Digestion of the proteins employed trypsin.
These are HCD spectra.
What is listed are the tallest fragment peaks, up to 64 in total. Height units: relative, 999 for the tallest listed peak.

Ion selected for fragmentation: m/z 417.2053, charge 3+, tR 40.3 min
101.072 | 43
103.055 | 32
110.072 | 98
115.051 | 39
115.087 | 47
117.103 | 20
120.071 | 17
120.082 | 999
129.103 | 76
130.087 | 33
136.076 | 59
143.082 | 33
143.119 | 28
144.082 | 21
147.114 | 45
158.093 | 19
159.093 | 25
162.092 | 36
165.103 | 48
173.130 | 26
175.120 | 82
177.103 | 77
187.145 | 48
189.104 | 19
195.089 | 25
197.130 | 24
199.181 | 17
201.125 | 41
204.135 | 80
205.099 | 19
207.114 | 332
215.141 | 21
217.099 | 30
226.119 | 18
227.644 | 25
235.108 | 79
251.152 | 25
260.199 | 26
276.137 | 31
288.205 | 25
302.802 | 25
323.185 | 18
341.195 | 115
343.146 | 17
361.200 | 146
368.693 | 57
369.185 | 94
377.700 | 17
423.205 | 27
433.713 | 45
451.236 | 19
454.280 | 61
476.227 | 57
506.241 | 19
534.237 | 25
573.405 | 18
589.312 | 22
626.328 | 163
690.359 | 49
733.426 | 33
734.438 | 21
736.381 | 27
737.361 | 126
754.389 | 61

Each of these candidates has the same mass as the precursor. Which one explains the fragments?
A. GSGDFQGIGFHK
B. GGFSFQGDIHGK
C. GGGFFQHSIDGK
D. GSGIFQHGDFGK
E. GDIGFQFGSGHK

Select B (GGFSFQGDIHGK).

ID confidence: 0.99
Assignments: immonium Q at 101.072; immonium H at 110.072; b2 at 115.051; immonium F at 120.082; y1-H2O at 129.103; y1-NH3 at 130.087; y1 at 147.114; int. GF-CO at 177.103; int. HG at 195.089; y2 at 204.135; int. GF at 205.099; int. FS-CO at 207.114; int. FS-H2O at 217.099; y4^2 at 227.644; int. FS at 235.108; int. IH at 251.152; int. FQ at 276.137; y3-H2O at 323.185; y3 at 341.195; y7-H2O^2 at 368.693; y7-NH3^2 at 369.185; y7^2 at 377.700; y8^2 at 451.236; y4 at 454.280; y6 at 626.328; y7-H2O at 736.381; y7-NH3 at 737.361; y7 at 754.389